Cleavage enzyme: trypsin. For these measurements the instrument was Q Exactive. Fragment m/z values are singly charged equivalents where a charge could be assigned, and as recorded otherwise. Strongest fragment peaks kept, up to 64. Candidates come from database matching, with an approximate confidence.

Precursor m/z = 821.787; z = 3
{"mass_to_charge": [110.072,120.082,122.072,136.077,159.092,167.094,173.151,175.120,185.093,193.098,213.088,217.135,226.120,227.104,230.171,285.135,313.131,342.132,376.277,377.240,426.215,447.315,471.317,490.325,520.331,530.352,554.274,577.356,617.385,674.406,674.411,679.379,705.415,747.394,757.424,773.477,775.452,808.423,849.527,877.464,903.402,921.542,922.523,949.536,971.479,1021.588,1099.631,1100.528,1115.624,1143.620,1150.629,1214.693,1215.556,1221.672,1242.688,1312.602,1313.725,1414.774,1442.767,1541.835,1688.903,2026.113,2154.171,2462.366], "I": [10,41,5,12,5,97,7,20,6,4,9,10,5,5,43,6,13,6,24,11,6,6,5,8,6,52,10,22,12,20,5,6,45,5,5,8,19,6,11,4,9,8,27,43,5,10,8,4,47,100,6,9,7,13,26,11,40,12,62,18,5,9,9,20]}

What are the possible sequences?
1. [TMT6plex]-FLSQPFH[Carbamidomethyl]VAEVFTGSPGK[TMT6plex] (good)

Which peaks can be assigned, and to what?
110.072: immonium H
120.082: immonium F
185.093: internal SP
226.120: internal QP
230.171: intact tag
376.277: y1
377.240: b1
490.325: b2
530.352: y3
577.356: b3
617.385: y4
674.406: y5
705.415: b4
775.452: y6
921.542: a6
922.523: y7
949.536: b6
1021.588: y8
1115.624: a7
1143.620: b7
1150.629: y9
1214.693: a8
1221.672: y10
1242.688: b8
1313.725: b9
1414.774: a10
1442.767: b10
1541.835: b11
1688.903: b12

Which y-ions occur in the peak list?
y1, y3, y4, y5, y6, y7, y8, y9 and y10.